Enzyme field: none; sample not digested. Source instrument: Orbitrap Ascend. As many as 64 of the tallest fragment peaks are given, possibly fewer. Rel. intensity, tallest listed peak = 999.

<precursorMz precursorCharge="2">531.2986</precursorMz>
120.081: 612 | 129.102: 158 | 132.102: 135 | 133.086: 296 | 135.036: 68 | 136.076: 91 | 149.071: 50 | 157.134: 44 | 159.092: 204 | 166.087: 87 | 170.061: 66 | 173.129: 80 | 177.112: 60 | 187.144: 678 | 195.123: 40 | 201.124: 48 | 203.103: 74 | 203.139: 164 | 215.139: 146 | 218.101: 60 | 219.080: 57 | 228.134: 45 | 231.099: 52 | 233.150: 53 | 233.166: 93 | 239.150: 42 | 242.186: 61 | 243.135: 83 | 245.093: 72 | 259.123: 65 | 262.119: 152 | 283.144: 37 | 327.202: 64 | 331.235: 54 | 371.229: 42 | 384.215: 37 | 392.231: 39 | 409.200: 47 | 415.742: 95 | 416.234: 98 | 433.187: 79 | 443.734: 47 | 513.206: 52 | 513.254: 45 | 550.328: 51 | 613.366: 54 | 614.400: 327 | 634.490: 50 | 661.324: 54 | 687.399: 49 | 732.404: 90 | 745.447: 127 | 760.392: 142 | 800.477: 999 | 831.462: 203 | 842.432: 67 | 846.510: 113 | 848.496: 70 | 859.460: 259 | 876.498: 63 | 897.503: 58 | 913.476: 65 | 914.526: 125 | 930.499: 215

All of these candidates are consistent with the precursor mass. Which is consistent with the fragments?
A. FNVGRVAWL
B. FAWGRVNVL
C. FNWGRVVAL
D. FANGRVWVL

The answer is C, FNWGRVVAL. For the b and y ions, the match counts are 5 for A, 3 for B, 10 for C and 3 for D.

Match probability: 0.99
Matched peaks: 120.081 -> immonium F, 132.102 -> y1, 159.092 -> immonium W, 203.139 -> y2, 245.093 -> b2-NH3, 262.119 -> b2, 392.231 -> y7-NH3²⁺, 614.400 -> y6, 661.324 -> b5, 760.392 -> b6, 800.477 -> y7, 831.462 -> a7, 842.432 -> b7-NH3, 859.460 -> b7, 897.503 -> y8-NH3, 913.476 -> b8-NH3, 914.526 -> y8, 930.499 -> b8